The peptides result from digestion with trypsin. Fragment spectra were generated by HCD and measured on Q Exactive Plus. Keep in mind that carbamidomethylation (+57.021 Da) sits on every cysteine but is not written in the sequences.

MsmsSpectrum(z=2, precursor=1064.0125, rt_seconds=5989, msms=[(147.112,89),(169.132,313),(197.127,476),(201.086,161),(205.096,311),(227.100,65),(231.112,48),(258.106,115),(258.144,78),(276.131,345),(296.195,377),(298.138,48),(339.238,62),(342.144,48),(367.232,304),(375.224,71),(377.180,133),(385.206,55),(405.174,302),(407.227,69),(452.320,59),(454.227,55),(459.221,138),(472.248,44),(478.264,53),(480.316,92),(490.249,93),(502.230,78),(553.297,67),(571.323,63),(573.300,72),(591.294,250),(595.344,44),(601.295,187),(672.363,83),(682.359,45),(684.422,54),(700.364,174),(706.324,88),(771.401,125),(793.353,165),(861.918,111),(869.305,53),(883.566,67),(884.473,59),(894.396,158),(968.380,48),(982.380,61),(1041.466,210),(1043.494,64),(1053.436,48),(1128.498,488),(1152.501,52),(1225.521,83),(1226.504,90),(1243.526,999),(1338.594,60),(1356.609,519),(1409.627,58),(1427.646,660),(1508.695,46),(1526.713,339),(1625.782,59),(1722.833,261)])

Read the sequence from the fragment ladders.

The neutral mass calculated from the precursor m/z 1064.0125 and charge 2+ is 2126.010 Da.

y series, C-terminal residue first, counted from water plus a proton (19.018):
y1 147.112: +128.094 = K
y3 375.224: +228.112 = a gap, perhaps D + L/I, or E + V, or M + P
y4 490.249: +115.025 = D
y5 591.294: +101.045 = T
y6 706.324: +115.030 = D
y7 793.353: +87.029 = S
y8 894.396: +101.043 = T
y9 1041.466: +147.070 = F
y10 1128.498: +87.032 = S
y11 1243.526: +115.028 = a gap consistent with D
y12 1356.609: +113.083 = L/I
y13 1427.646: +71.037 = A
y14 1526.713: +99.067 = V
y15 1625.782: +99.069 = V
y16 1722.833: +97.051 = P
Delta (MH+ - last y): 404.18 = a gap (residues unknown)

The b ladder begins at 1.007 (a proton) and is read from the N-terminus:
b2 205.096: +204.089 = a gap, perhaps F + G
b3 276.131: +71.035 = A
b4 405.174: +129.043 = E
b5 502.230: +97.056 = P
b6 601.295: +99.065 = V
b7 700.364: +99.069 = V
b8 771.401: +71.037 = A

From these steps alone: {204.089}AEPVVAL{115.028}SFTSDTD{228.112}K. Read L as L or I.

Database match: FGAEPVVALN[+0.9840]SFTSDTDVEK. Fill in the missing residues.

FG accounts for the 204.089 gap (calc. 204.090).
N[+0.9840] accounts for the 115.028 gap (calc. 115.027).
VE accounts for the 228.112 gap (calc. 228.111).
The whole peptide comes to 2126.006 Da, against 2126.010 measured.

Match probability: 99%
Ion assignments: 147.112 y1+, 169.132 int PV-CO, 197.127 int PV, 201.086 int AE, 205.096 b2+, 227.100 int EP, 258.106 int GAE, 258.144 y2-H2O+, 276.131 b3+, 296.195 int PVV, 298.138 int AEP, 367.232 int PVVA, 375.224 y3+, 377.180 a4+, 405.174 b4+, 480.316 int PVVAL, 490.249 y4+, 502.230 b5+, 573.300 a6+, 591.294 y5+, 595.344 int PVVALN[+0.9840], 601.295 b6+, 672.363 a7+, 682.359 b7-H2O+, 700.364 b7+, 706.324 y6+, 771.401 b8+, 793.353 y7+, 861.918 y16++, 894.396 y8+, 1041.466 y9+, 1128.498 y10+, 1225.521 y11-H2O+, 1226.504 y11-NH3+, 1243.526 y11+, 1338.594 y12-H2O+, 1356.609 y12+, 1409.627 y13-H2O+, 1427.646 y13+, 1508.695 y14-H2O+, 1526.713 y14+, 1625.782 y15+, 1722.833 y16+